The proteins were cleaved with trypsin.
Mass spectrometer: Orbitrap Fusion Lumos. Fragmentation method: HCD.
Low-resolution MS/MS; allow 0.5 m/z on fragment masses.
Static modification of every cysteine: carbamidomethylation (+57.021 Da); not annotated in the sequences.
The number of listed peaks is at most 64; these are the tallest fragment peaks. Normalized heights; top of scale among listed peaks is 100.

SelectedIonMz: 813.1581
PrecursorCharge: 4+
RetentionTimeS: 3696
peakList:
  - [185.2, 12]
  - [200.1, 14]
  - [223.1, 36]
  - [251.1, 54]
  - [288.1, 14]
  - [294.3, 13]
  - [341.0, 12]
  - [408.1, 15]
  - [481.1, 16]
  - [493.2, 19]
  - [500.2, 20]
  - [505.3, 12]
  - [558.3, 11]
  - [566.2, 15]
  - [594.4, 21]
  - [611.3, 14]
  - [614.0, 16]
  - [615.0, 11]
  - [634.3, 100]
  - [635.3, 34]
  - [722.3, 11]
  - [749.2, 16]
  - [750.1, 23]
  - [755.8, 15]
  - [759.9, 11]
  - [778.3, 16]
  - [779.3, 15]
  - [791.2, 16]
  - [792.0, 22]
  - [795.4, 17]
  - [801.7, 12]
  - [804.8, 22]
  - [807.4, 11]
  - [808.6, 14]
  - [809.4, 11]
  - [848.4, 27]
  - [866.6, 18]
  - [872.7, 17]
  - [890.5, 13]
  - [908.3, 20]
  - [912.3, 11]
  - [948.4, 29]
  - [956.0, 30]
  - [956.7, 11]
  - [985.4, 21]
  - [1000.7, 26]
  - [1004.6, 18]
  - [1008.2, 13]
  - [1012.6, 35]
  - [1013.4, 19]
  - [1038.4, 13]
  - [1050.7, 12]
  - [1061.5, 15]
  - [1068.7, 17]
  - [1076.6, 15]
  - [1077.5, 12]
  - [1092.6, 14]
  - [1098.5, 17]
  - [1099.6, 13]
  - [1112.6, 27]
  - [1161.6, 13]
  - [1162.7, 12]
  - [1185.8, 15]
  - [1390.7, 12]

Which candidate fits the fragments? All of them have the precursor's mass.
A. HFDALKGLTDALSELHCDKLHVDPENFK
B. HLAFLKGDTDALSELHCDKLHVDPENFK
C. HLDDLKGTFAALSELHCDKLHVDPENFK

Choose C, HLDDLKGTFAALSELHCDKLHVDPENFK. Totals of matched b and y ions: 18 for A, 22 for B and 26 for C.

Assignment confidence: very high
Ions assigned: 223.1: a2, 251.1: b2, 408.1: y3, 481.1: b4, 493.2: y8²⁺, 566.2: a5, 594.4: b5, 614.0: y10²⁺, 634.3: y5, 635.3: y5 13C, 722.3: b6, 749.2: y6, 801.7: b21³⁺, 808.6: parent-H2O⁴⁺, 848.4: y7, 948.4: b25³⁺, 985.4: y8, 1000.7: y26³⁺, 1012.6: b18²⁺, 1038.4: y27³⁺, 1076.6: y18²⁺ or b19²⁺, 1098.5: y9 or b10, 1185.8: y20²⁺